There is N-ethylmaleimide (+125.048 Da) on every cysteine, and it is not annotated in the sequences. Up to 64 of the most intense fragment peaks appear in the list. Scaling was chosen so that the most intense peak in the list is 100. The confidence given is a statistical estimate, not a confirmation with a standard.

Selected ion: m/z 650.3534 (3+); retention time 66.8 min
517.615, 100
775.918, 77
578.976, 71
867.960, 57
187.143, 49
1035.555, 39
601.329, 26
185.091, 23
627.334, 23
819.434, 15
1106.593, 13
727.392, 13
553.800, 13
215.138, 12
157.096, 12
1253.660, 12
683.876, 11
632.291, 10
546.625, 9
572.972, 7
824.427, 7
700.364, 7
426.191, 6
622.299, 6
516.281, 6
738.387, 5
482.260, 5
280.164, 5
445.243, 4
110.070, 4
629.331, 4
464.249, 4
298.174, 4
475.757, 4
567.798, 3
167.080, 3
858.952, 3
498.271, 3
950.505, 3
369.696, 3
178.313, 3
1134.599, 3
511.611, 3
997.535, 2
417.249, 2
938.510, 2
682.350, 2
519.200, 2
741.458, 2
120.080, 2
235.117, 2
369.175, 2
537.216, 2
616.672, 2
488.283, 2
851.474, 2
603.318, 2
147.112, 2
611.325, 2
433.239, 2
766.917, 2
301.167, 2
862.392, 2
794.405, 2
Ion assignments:
- y1, 147.112
- y4, 433.239
- y6, 601.329
- y6^2+, 301.167
- y7, 738.387
- y7^2+, 369.696
- y8, 851.474
- y9, 938.510
- y10, 1035.555
- y11, 1106.593
- y11^2+, 553.800
- y12, 1253.660
- y12^2+, 627.334
- y13^2+, 683.876
- y14^2+, 727.392
- y15^2+, 775.918
- y16^2+, 819.434
- y16^3+, 546.625
- y17^2+, 867.960
- y17^3+, 578.976
- y18^3+, 616.672
- b2, 215.138
- y15-H2O^2+, 766.917
- y17-H2O^2+, 858.952
- a2, 187.143
- int(PS-CO), 157.096
- int(PS-H2O), 167.080
- int(PS), 185.091
- int(HP), 235.117
- int(LPS-H2O), 280.164
- int(LPS), 298.174
- int(PSPS), 369.175
- int(PSLF), 445.243
- int(PSPSL), 482.260
- int(PSLFA), 516.281
- int(PSPSLF), 629.331
- Imm-H, 110.070
- Imm-F, 120.080
Candidate: TLPSPSLFAPSLHPASQAK
Confidence: 0.99
Modified residues: none
Precursor mass error: -1.8 ppm
Measured neutral mass: 1948.038 Da

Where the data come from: Species listed for the study: Yarrowia lipolytica and Rhodotorula toruloides. Experimental condition: strain: IFO0880; material: cells; method: label-free data-dependent acquisition, Orbitrap Fusion Lumos. Protease for the digest: trypsin. Dissociation method: HCD.